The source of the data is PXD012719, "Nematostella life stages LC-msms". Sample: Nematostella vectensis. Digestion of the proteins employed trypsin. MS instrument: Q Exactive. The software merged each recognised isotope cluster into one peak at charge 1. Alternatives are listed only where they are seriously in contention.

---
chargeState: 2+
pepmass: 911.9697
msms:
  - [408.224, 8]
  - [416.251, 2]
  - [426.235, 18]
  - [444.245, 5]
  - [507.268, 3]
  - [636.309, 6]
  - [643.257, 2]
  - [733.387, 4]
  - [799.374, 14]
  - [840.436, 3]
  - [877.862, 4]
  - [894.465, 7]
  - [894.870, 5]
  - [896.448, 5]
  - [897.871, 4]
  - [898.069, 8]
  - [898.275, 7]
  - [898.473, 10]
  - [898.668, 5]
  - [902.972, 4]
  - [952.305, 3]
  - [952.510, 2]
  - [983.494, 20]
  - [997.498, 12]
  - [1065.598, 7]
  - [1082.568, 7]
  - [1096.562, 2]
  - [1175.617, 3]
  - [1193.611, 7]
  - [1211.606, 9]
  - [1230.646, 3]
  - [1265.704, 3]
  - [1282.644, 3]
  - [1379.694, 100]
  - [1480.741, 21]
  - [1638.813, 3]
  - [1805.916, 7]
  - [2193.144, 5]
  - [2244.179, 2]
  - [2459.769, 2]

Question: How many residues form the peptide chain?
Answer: The peptide is 17 residues long.

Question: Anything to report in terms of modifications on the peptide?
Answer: The answer is no.

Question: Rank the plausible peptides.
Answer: ALGTTPAEVALYEFNAR
Match probability: 0.99

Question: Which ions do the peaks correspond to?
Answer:
y4	507.27
y5	636.31
y6	799.37
y8	983.49
y9	1082.57
y10	1211.61
y11	1282.64
y12	1379.69
y13	1480.74
y15	1638.81
b5	444.25
b5-H2O	426.24
a5	416.25
precursor-H2O^2	902.97

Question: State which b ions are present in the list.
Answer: b5.